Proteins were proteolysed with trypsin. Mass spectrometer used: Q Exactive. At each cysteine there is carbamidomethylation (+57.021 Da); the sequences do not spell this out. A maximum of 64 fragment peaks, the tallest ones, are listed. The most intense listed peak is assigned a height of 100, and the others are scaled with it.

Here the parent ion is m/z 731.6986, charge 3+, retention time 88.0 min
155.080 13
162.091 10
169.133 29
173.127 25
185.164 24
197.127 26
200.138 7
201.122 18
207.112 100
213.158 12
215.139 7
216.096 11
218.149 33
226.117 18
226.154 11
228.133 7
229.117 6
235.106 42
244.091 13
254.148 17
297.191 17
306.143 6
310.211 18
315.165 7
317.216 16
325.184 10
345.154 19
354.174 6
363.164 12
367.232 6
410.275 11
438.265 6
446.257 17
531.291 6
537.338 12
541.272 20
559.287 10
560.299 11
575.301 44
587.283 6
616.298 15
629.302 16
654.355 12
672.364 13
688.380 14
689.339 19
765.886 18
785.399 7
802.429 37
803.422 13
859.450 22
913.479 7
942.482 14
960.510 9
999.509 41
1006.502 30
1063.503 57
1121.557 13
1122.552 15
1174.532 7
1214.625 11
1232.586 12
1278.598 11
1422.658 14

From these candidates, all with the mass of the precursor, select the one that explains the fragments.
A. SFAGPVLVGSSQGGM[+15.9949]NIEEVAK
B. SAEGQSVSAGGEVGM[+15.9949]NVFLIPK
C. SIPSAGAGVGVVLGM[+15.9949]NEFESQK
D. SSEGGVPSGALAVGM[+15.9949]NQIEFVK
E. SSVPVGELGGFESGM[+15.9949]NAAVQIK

A. Count the b and y ions that match: 15 for A, 0 for B, 1 for C, 2 for D and 0 for E.

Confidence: firm, 99%
Fragment annotation: 155.080: GP internal, 169.133: PV-CO internal, 185.164: VL-CO internal, 197.127: PV internal, 200.138: y2-H2O, 201.122: y2-NH3, 207.112: a2, 213.158: VL internal, 216.096: SQ internal, 218.149: y2, 226.117: AGP internal, 228.133: NI internal, 229.117: EV internal, 235.106: b2, 254.148: GPV internal, 306.143: b3, 310.211: PVL internal, 317.216: y3, 325.184: AGPV internal, 345.154: b4-H2O, 363.164: b4, 367.232: GPVL internal, 446.257: y4, 531.291: a6, 541.272: b6-H2O, 559.287: b6, 575.301: y5, 587.283: y11-H2O(2+), 654.355: b7-H2O, 672.364: b7, 688.380: y6, 785.399: y7-NH3, 802.429: y7, 942.482: y9-CH4SO, 999.509: y10-CH4SO, 1006.502: y9, 1063.503: y10, 1174.532: y11-NH3, 1278.598: y12, 1422.658: y14